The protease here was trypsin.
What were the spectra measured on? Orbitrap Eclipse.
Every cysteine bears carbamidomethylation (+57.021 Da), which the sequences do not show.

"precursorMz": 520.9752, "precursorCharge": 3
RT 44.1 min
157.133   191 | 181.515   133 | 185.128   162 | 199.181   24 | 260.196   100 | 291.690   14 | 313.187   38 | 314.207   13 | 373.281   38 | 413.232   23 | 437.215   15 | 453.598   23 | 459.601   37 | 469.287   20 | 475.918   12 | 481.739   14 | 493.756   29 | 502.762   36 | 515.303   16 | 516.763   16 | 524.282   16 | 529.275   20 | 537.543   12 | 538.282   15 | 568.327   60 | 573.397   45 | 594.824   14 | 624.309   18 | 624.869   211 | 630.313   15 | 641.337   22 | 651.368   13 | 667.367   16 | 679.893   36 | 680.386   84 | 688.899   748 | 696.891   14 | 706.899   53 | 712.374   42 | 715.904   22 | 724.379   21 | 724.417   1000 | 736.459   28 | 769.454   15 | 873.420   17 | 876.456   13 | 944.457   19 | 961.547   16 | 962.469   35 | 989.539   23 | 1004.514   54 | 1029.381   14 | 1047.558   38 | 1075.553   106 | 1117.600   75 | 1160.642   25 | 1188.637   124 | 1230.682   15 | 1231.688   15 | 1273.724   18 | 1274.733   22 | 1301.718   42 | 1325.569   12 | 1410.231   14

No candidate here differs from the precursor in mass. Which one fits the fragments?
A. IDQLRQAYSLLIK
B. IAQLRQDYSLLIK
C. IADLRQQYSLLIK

Choice B (IAQLRQDYSLLIK).

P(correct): 0.99
Annotation:
- 260.196: y2 +IK
- 373.281: y3 +L
- 573.397: y5 +SL
- 736.459: y6 +Y
- 568.327: y9++ +RQD
- 624.869: y10++ +L
- 688.899: y11++ +Q
- 459.601: y11+++
- 724.417: y12++ +A
- 185.128: b2 +IA
- 313.187: b3 +Q
- 291.690: b5++ +LR
- 413.232: b7++ +QD
- 1075.553: b9 +YS
- 538.282: b9++
- 1188.637: b10 +L
- 594.824: b10++
- 1301.718: b11 +L
- 651.368: b11++
- 679.893: y11-H2O++
- 680.386: y11-NH3++
- 715.904: y12-NH3++
- 529.275: b9-H2O++
- 157.133: a2
- 1047.558: a9
- 1160.642: a10
- 1273.724: a11
- 515.303: precursor-NH3+++
- 314.207: internal-SLL
- 469.287: internal-AQLR
- 1274.733: a11 13C